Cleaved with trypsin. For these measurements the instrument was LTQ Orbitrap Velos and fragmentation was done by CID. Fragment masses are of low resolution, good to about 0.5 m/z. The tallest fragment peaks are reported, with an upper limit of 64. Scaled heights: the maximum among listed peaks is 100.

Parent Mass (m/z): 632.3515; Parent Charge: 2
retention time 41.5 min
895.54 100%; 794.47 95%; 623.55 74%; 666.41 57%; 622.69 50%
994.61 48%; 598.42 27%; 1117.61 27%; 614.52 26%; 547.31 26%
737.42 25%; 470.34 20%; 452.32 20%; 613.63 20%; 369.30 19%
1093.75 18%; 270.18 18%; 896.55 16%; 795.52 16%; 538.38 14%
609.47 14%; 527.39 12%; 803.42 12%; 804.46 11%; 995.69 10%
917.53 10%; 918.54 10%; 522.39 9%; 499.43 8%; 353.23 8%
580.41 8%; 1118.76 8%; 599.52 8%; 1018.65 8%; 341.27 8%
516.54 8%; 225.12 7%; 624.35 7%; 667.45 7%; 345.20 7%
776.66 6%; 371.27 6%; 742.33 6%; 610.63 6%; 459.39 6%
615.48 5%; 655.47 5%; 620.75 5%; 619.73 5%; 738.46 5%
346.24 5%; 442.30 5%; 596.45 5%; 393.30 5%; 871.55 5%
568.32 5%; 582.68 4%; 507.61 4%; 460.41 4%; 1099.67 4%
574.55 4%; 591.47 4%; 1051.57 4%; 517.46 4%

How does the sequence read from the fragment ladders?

Precursor record: m/z 632.3515 | charge 2+ | neutral mass 1262.688 Da.

y ions read from the C-terminal end; the starting point is water plus a proton (19.018):
y? 393.30: +374.28 = a stretch of undetermined residues
y? 522.39: +129.09 = E
y? 609.47: +87.08 = S
y? 666.41: +56.94 = G
y? 737.42: +71.01 = A
y? 794.47: +57.05 = G
y? 895.54: +101.07 = T
y? 994.61: +99.07 = V
y? 1093.75: +99.14 = V
MH+ exceeds the last y ion by 169.95, corresponding to tentatively A + V, or G + L/I, order unknown

b ions: N-terminus first, starting mass one proton (1.007):
b? 270.18: +269.17 = tentatively L/I + R, order unknown
b? 369.30: +99.12 = V
b? 470.34: +101.04 = T
b? 527.39: +57.05 = G
b? 598.42: +71.03 = A
b? 655.47: +57.05 = G
b? 742.33: +86.86 = S
b? 871.55: +129.22 = E
b? 1018.65: +147.10 = F
b? 1117.61: +98.96 = V
End of the b ladder to MH+ - H2O: 128.08 = K/Q

From these steps alone: <gap 169.95>VVTGAGSEFV(K/Q).

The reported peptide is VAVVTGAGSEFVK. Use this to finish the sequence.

VA accounts for the 169.95 gap (calc. 170.106).
Total: 1262.687 Da calculated, 1262.688 Da from the precursor.

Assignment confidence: 99%
Fragment annotation: {"270.18": "b3", "341.27": "a4", "369.30": "b4", "393.30": "y3", "442.30": "a5", "452.32": "b5-18", "470.34": "b5", "499.43": "a6", "522.39": "y4", "527.39": "b6", "538.38": "y11-18^2+", "547.31": "y11^2+", "580.41": "b7-18", "591.47": "y5-18", "598.42": "b7", "599.52": "b7 isotope", "609.47": "y5", "610.63": "y5 isotope", "623.55": "prec-18^2+", "655.47": "b8", "666.41": "y6", "667.45": "y6 isotope", "737.42": "y7", "738.46": "y7 isotope", "742.33": "b9", "794.47": "y8", "795.52": "y8 isotope", "871.55": "b10", "895.54": "y9", "896.55": "y9 isotope", "994.61": "y10", "995.69": "y10 isotope", "1018.65": "b11", "1093.75": "y11", "1099.67": "b12-18", "1117.61": "b12", "1118.76": "b12 isotope"}